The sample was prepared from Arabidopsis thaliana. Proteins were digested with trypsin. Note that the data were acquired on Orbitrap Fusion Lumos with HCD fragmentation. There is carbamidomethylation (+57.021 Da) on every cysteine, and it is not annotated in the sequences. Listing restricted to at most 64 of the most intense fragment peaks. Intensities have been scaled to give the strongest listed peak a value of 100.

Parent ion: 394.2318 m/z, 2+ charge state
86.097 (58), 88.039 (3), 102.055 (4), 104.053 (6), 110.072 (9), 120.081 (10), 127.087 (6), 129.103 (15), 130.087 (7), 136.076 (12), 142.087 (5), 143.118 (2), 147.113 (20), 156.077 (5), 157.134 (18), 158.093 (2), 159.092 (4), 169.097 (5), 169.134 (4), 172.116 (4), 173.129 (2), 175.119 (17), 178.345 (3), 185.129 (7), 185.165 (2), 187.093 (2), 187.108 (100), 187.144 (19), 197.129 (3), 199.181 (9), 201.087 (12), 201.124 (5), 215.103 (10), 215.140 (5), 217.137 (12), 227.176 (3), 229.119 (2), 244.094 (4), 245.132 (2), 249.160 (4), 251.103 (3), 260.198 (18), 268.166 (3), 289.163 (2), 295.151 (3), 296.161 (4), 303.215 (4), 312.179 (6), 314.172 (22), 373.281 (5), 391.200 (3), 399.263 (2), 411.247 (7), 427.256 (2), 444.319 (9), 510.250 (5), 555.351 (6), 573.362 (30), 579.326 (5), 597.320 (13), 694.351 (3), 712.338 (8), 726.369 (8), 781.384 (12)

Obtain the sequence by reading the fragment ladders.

The precursor, m/z 394.2318 with charge state 2+, has neutral mass 786.449 Da.

From the C-terminus, the y series, with water plus one proton (19.018) as its origin:
y1 147.113: +128.095 = K
y2 260.198: +113.085 = L/I
y3 373.281: +113.083 = L/I
y4 444.319: +71.038 = A
y5 573.362: +129.043 = E
Remaining mass between the last y ion and MH+: 214.09 = a gap, perhaps D + V

What the steps support is [gap 214.09]EALLK; they leave the rest open. L = Leu or Ile.

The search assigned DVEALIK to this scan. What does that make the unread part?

214.09 Da is DV, whose residues add up to 214.095.
Calculated mass 786.449 Da; observed 786.449 Da.

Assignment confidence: almost certain
Fragment assignments: 86.10: immonium L/I; 88.04: a(1); 102.06: immonium E; 129.10: y(1)-H2O; 130.09: y(1)-NH3; 147.11: y(1); 157.13: internal AL-CO; 185.13: internal AL; 187.11: a(2); 199.18: internal LI-CO; 201.09: internal EA; 201.12: internal VE-CO; 215.10: b(2); 227.18: internal LI; 229.12: internal VE; 260.20: y(2); 296.16: internal EAL-H2O; 314.17: internal EAL; 373.28: y(3); 427.26: internal EALI; 444.32: y(4); 555.35: y(5)-H2O; 573.36: y(5)